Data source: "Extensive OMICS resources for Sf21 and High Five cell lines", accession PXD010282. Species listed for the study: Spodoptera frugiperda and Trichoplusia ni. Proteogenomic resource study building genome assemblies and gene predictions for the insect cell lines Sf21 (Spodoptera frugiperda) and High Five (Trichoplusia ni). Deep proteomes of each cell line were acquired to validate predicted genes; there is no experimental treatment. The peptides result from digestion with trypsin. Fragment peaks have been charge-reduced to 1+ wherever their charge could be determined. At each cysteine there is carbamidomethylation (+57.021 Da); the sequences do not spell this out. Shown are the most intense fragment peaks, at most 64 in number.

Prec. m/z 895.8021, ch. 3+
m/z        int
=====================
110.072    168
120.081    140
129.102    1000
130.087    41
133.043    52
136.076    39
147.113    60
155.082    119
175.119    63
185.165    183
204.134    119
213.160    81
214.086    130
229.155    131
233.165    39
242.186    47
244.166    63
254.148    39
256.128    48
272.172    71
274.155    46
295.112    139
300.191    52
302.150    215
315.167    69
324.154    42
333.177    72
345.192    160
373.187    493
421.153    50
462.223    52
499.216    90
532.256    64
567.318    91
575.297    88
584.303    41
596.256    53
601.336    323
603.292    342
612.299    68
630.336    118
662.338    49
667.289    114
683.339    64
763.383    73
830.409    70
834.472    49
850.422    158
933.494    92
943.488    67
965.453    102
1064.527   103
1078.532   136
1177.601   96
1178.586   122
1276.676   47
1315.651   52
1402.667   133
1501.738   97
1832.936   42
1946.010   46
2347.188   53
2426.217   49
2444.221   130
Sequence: IKPGTNELAFIVSHNMGLTSLEEGK 99%
Mods: none
Molecular formula: C118H193N31O38S
Monoisotopic mass: 2684.3844 Da
Precursor mass error: +0.0 ppm
Bonds covered: 17 of 24
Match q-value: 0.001
Labelled peaks: 110.072 H immonium, 120.081 F immonium, 129.102 y1-18, 130.087 y1-17, 147.113 y1, 204.134 y2, 242.186 b2, 256.128 int PGT, 300.191 int IVS, 315.167 y3-18, 333.177 y3, 373.187 y7-18(2+), 462.223 y4, 499.216 int PGTNE, 575.297 y5, 612.299 int PGTNEL, 662.338 y6, 763.383 y7, 933.494 y9, 1064.527 y10, 1178.586 y11, 1315.651 y12, 1402.667 y13, 1501.738 y14, 1832.936 y17, 1946.010 y18, 2347.188 y22, 2426.217 y23-18, 2444.221 y23